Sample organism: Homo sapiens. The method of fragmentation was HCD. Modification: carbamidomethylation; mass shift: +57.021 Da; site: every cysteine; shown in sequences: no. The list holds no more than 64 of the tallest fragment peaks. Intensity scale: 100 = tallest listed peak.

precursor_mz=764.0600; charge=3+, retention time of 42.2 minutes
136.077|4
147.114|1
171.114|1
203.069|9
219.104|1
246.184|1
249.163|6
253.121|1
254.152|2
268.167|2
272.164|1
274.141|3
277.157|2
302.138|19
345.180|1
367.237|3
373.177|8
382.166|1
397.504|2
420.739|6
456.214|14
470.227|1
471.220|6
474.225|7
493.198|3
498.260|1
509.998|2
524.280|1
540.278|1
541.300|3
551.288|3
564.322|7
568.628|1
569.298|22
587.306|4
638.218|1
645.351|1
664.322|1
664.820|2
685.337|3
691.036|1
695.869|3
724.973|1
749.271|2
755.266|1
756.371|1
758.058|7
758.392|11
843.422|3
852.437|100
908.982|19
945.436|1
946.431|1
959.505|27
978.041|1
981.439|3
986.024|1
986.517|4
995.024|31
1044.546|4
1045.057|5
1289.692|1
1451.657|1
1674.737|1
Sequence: SDVATIPTDTPLKEENEGFVK
How sure: 98%
Next best: none in contention
Modified residues: none; Elemental formula: C100H160N24O37; Precursor mass error: +9.0 ppm; Bonds covered: 10 of 20; Neutral mass: 2289.158 Da
Matched peaks: 147.114 (y1); 246.184 (y2); 540.278 (y9^2+); 1289.692 (y11); 645.351 (y11^2+); 695.869 (y12^2+); 852.437 (y15^2+); 908.982 (y16^2+); 959.505 (y17^2+); 995.024 (y18^2+); 203.069 (b2); 302.138 (b3); 373.177 (b4); 474.225 (b5); 587.306 (b6); 986.024 (y18-H2O^2+); 986.517 (y18-NH3^2+); 456.214 (b5-H2O); 569.298 (b6-H2O); 274.141 (a3); 345.180 (a4); 758.058 (precursor-H2O^3+); 758.392 (precursor-NH3^3+); 171.114 (internal VA); 254.152 (internal VAT-H2O); 272.164 (internal VAT)